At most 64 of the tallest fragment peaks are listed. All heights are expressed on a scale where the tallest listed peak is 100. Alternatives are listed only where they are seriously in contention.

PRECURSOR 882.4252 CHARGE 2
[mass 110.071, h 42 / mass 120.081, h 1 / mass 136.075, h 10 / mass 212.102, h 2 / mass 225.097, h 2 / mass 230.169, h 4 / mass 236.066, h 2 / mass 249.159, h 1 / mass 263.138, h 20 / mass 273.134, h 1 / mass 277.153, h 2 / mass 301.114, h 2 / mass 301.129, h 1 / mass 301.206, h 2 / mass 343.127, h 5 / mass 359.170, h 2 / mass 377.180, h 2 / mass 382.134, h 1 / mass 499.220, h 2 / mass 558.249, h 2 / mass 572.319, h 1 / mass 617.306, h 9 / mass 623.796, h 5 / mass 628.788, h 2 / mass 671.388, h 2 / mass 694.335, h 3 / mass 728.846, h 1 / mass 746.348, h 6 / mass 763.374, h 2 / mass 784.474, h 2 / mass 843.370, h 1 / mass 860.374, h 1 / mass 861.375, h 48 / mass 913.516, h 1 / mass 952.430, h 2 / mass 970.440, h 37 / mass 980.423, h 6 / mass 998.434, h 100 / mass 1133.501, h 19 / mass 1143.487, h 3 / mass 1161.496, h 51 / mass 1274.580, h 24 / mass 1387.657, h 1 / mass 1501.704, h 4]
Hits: {"(+229.16)-ASNDEDHYLLNPF": "confident, 99%"}
PTMs: a TMT 6/10/11-plex tag on the N-terminus
Molecular formula: C76[13C]4H115N18[15N]O26
Precursor error: -0.4 ppm
Explained intensity: 92%
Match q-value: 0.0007
Neutral mass: 1762.836 Da
Termini: one end was not made by the enzyme
Residues whose order the peaks leave open: S2-D4, P12-F13
Peak identities:
[mass 110.071, h 42, assignment imm(H) / mass 120.081, h 1, assignment imm(F) / mass 136.075, h 10, assignment imm(Y) / mass 212.102, h 2, assignment int. NP / mass 225.097, h 2, assignment ? / mass 230.169, h 4, assignment intact tag / mass 236.066, h 2, assignment ? / mass 249.159, h 1, assignment int. YL-CO / mass 263.138, h 20, assignment y2 / mass 273.134, h 1, assignment int. HY-CO / mass 277.153, h 2, assignment int. YL / mass 301.114, h 2, assignment ? / mass 301.129, h 1, assignment int. HY / mass 301.206, h 2, assignment b1 / mass 343.127, h 5, assignment ? / mass 359.170, h 2, assignment y3-H2O / mass 377.180, h 2, assignment y3 / mass 382.134, h 1, assignment int. EDH / mass 499.220, h 2, assignment ? / mass 558.249, h 2, assignment ? / mass 572.319, h 1, assignment ? / mass 617.306, h 9, assignment b4 / mass 623.796, h 5, assignment ? / mass 628.788, h 2, assignment b9-H2O 2+ / mass 671.388, h 2, assignment ? / mass 694.335, h 3, assignment b10 2+ / mass 728.846, h 1, assignment ? / mass 746.348, h 6, assignment b5 / mass 763.374, h 2, assignment ? / mass 784.474, h 2, assignment ? / mass 843.370, h 1, assignment b6-H2O / mass 860.374, h 1, assignment ? / mass 861.375, h 48, assignment b6 / mass 913.516, h 1, assignment ? / mass 952.430, h 2, assignment ? / mass 970.440, h 37, assignment a7 / mass 980.423, h 6, assignment b7-H2O / mass 998.434, h 100, assignment b7 / mass 1133.501, h 19, assignment a8 / mass 1143.487, h 3, assignment b8-H2O / mass 1161.496, h 51, assignment b8 / mass 1274.580, h 24, assignment b9 / mass 1387.657, h 1, assignment b10 / mass 1501.704, h 4, assignment b11]

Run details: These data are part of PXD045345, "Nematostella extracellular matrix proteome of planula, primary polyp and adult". The material is from Nematostella vectensis. Recorded for this sample: material: decellularized mesoglea (extracellular matrix). Proteins were digested with trypsin. MS instrument: Q Exactive.